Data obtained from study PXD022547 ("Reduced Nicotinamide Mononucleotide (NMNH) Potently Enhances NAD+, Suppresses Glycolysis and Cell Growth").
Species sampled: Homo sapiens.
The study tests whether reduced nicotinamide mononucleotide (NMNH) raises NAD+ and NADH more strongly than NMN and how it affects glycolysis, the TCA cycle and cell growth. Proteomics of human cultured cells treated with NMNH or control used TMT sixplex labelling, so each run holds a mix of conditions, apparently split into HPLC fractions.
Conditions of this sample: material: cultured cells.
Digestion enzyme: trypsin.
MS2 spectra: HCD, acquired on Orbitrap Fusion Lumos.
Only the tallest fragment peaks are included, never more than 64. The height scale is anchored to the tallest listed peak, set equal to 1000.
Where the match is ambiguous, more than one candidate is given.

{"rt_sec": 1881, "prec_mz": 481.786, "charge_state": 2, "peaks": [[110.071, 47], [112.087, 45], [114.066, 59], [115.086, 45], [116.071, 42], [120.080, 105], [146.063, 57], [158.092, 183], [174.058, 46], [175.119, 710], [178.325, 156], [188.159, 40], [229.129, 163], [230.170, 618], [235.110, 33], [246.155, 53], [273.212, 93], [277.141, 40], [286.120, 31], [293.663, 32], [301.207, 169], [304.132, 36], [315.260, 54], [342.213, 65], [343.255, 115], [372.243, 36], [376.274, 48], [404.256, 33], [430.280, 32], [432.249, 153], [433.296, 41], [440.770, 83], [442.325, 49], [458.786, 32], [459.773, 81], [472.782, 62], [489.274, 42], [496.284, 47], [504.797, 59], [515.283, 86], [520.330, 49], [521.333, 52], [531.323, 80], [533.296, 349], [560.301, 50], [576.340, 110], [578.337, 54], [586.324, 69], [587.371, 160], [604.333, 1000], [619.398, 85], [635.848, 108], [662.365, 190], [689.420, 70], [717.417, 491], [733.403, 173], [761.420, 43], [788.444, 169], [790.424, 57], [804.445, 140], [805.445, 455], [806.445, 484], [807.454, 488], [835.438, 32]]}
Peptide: (tmt)-AMTALAR
Assignment confidence: 99%
Formula: C38[13C]4H76N11[15N]O11S
Explained intensity: 57%
Source protein: Pre-mRNA-splicing factor ISY1 homolog (ISY1, Q9ULR0)
Protein's organism: Homo sapiens
Neutral mass: 961.557 Da
Residues whose order the peaks leave open: none
Fragment assignments: 604.333: b4+, 175.119: y1+, 230.170: cleaved tag, 717.417: b5+, 533.296: b3+, 662.365: y6+, 158.092: y1-NH3+, 788.444: b6+, 301.207: b1+, 229.129: y2-NH3+, 432.249: b2+, 576.340: a4+, 273.212: a1+, 515.283: b3-H2O+, 531.323: y5+, 689.420: a5+, 586.324: b4-H2O+, 342.213: y3-NH3+, 472.782: precursor-H2O++, 246.155: y2+, 112.087: R-NH3 immonium, 304.132: internal-MTA, 404.256: a2+, 430.280: y4+, 286.120: internal-MTA-H2O